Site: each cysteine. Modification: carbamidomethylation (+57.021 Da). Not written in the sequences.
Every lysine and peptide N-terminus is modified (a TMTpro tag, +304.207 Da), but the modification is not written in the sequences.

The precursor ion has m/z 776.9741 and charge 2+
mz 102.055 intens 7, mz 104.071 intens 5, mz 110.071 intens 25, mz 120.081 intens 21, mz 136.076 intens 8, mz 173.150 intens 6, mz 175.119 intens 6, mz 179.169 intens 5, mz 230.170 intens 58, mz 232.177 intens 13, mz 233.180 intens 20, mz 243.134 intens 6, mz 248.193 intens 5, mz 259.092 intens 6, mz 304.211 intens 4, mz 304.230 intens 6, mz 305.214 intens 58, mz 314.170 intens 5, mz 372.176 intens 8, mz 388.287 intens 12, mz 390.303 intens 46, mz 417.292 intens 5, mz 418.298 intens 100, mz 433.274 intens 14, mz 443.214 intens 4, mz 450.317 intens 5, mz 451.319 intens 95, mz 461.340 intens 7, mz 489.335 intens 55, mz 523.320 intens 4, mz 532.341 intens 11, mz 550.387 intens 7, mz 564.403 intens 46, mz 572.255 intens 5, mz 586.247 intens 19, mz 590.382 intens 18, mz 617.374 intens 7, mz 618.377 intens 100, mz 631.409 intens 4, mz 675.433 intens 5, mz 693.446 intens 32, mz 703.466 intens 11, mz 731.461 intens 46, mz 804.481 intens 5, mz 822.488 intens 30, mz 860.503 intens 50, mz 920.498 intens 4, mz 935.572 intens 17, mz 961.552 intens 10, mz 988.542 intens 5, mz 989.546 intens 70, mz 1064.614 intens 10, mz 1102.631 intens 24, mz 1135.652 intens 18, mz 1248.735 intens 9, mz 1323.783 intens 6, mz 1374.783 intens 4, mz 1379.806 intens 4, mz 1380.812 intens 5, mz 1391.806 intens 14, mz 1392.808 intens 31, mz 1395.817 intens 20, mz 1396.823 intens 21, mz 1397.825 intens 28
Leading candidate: LAEIEEIK
Chance of being right: 99%
Mods: only the fixed ones; Monoisotopic mass: 1551.9369 Da; Share of listed intensity explained: 68%; Backbone bonds with an ion: 7 of 7; Observed mass: 1551.934 Da; Residues whose order the peaks leave open: none
Fragment annotation: imm(E) (102.055) | int EI (243.134) | int EE (259.092) | cleaved tag (305.214) | int AEI (314.170) | int EIE (372.176) | a1 (390.303) | b1 (418.298) | int AEIE (443.214) | y1 (451.319) | a2 (461.340) | b2 (489.335) | y2 (564.403) | a3 (590.382) | b3 (618.377) | y3-H2O (675.433) | y3 (693.446) | a4 (703.466) | b4 (731.461) | y4-H2O (804.481) | y4 (822.488) | b5 (860.503) | y5 (935.572) | a6 (961.552) | b6 (989.546) | y6 (1064.614) | b7 (1102.631) | y7 (1135.652)

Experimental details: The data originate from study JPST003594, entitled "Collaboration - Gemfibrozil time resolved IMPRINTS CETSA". Organism of origin: Homo sapiens. Sample details: strain: PC3; fraction: 8. Enzymatic digestion was performed using trypsin. Instrument: Q Exactive; fragmentation: HCD.